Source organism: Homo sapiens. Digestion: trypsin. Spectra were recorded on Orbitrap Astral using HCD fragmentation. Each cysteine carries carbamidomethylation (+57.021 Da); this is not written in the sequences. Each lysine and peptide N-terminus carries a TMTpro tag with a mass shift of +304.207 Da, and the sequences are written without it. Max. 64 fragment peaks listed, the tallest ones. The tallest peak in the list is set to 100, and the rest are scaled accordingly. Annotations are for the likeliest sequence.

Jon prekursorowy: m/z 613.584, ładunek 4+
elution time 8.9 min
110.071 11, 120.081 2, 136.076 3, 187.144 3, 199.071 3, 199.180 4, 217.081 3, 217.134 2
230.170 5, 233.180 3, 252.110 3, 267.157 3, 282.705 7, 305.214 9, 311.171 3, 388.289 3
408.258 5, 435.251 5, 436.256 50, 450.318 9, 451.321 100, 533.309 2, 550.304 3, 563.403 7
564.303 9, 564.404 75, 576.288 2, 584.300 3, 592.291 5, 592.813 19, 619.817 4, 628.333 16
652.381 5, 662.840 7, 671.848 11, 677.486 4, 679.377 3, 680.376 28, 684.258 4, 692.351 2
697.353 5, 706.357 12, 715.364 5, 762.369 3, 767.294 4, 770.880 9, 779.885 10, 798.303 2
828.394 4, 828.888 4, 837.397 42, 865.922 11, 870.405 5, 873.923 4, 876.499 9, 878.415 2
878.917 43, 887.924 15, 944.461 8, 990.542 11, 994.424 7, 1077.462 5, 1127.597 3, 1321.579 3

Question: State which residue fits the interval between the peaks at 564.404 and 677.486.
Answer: gap=113.082; residue=leucine or isoleucine (L/I); residue mass=113.084

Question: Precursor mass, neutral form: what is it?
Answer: 2450.307 Da, i.e. (m/z − 1.00728) × 4.

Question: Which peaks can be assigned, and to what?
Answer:
451.321  y1+
564.404  y2+
282.705  y2++
677.486  y3+
436.256  b1+
533.309  b2+
680.376  b3+
876.499  b5+
990.542  b6+
1127.597  b7+
564.303  b7++
592.813  b8++
628.333  b9++
671.848  b10++
715.364  b11++
779.885  b12++
837.397  b13++
887.924  b14++
944.461  b15++
584.300  b8-NH3++
619.817  b9-NH3++
662.840  b10-H2O++
706.357  b11-H2O++
770.880  b12-H2O++
828.394  b13-H2O++
828.888  b13-NH3++
878.917  b14-H2O++
408.258  a1+
652.381  a3+
199.071  int SE-H2O
217.081  int SE
252.110  int NH
311.171  int PVN
576.288  int PVNHGA
692.351  int PFPVNH
110.071  H immonium
120.081  F immonium
305.214  tag ion

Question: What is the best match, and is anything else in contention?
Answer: MPFPVNHGASSEDTLLK
Match probability: 99%

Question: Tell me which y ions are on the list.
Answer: y1, y2 and y3.